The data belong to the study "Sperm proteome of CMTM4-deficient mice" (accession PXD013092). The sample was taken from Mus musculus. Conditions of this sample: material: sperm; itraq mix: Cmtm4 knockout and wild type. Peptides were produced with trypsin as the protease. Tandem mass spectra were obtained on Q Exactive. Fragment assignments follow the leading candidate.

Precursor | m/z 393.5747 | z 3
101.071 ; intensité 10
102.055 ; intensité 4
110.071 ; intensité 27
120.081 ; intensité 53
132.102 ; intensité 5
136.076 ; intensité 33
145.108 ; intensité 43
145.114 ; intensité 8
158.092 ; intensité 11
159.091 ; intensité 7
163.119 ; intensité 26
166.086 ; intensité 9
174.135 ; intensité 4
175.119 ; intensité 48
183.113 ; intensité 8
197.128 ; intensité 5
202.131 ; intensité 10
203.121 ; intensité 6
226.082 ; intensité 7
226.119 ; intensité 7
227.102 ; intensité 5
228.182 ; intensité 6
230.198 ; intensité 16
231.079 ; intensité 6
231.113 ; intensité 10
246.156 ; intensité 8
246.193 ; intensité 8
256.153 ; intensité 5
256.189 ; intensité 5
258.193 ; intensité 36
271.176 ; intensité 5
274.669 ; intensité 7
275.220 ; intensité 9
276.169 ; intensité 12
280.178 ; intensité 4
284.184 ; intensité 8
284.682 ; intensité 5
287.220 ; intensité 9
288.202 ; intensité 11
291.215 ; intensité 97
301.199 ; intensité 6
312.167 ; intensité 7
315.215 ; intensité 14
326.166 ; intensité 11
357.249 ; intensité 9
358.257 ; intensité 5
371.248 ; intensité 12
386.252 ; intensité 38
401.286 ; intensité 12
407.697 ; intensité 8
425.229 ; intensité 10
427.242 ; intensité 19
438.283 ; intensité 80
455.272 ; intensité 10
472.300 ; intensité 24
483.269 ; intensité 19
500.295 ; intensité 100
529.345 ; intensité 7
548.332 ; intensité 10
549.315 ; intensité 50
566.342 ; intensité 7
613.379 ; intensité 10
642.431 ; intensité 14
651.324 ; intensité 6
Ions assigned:
101.071 → Q immonium
120.081 → F immonium
145.108 → intact tag
230.198 → a1
258.193 → b1
291.215 → y1
358.257 → a2
386.252 → b2
438.283 → y2
472.300 → a3
483.269 → b3-NH3
500.295 → b3
548.332 → y3-H2O
549.315 → y3-NH3
566.342 → y3
613.379 → b4
Best candidate: (itraq4)-LQNIQFK(itraq4)
How sure: 98%
Competing matches: none
Molecular formula: C49[13C]6H91N13[15N]2O13; Mass error: -3.4 ppm; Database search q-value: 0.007; Organism: Mus musculus